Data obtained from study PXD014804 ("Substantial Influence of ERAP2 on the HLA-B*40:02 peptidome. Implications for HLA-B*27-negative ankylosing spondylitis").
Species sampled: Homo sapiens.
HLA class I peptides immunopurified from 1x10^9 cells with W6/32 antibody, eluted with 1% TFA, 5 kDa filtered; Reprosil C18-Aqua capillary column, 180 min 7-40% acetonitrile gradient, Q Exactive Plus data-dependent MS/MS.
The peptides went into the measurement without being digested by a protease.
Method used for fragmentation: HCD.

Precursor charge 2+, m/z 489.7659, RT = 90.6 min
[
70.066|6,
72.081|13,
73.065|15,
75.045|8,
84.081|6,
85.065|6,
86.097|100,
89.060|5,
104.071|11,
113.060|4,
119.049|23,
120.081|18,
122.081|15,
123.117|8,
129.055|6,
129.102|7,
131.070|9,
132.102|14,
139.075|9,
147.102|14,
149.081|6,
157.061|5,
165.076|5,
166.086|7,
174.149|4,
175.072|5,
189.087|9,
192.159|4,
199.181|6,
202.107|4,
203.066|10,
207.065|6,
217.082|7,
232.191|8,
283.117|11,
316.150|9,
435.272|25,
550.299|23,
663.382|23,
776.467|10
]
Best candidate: SDIIDFRL (prob. 99%)
Modifications: none
Chemical formula: C44H71N11O14
Calculated monoisotopic mass: 977.5182 Da
Precursor mass error: -1.0 ppm
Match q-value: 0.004
Protein match: Intermembrane lipid transfer protein VPS13C (VPS13C, Q709C8)
Position in protein: 1079-1086
Residues whose order the peaks leave open: S1-D2, F6-R7
Interpreted peaks:
- Imm-L/I, 86.10
- Imm-F, 120.08
- y1, 132.10
- a2, 175.07
- b2, 203.07
- b3, 316.15
- y3, 435.27
- y4, 550.30
- y5, 663.38
- y6, 776.47